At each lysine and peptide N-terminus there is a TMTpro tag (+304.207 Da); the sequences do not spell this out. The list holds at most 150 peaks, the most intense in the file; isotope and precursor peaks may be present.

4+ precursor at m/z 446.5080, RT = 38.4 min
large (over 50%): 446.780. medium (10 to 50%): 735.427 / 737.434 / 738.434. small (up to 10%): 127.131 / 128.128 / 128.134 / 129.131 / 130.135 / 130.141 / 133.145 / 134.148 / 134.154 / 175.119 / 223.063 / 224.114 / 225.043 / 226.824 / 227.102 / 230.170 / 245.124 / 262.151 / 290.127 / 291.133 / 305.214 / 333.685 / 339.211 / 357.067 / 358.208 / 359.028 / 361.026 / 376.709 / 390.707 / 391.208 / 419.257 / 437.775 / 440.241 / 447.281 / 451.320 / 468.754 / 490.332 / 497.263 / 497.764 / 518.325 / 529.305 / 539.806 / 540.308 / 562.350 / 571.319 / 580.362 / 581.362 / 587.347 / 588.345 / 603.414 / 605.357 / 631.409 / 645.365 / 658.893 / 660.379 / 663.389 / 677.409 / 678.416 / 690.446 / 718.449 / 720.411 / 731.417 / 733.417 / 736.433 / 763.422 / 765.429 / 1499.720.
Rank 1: SHHNVGGLPEK (fairly high, 90%)
Chemical formula: C66[13C]14H129N19[15N]4O22; Calculated mass: 1782.0034 Da; Precursor mass error: -0.3 ppm; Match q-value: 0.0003; Taxon: Bdellovibrio bacteriovorus; Observed mass: 1782.003 Da; Order not shown by the fragments: S1-H2
Explained peaks: 129.131 [tag reporter]; 130.135 [tag reporter]; 127.131 [tag reporter]; 128.134 [tag reporter]; 130.141 [tag reporter]; 128.128 [tag reporter]; 497.263 [b7²⁺]; 390.707 [b4²⁺]; 451.320 [y1]; 134.154 [tag reporter]; 133.145 [tag reporter]; 580.362 [y2]; 134.148 [tag reporter]; 529.305 [b2]; 391.208 [b4²⁺ 13C]; 497.764 [b7²⁺ 13C]; 333.685 [b3²⁺]; 339.211 [y3²⁺]; 440.241 [b5²⁺]; 468.754 [b6²⁺]; 677.409 [y3]; 305.214 [whole tag]; 581.362 [y2 13C]; 562.350 [y2-H2O]; 678.416 [y3 13C]

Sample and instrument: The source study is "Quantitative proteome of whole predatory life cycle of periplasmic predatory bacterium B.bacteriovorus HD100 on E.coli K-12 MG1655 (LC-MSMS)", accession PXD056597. Sample organism: Bdellovibrio bacteriovorus HD100. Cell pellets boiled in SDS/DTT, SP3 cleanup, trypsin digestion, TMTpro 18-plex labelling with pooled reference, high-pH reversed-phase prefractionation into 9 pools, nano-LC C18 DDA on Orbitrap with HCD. Digestion of the proteins employed trypsin. These spectra were measured on Orbitrap Fusion Lumos.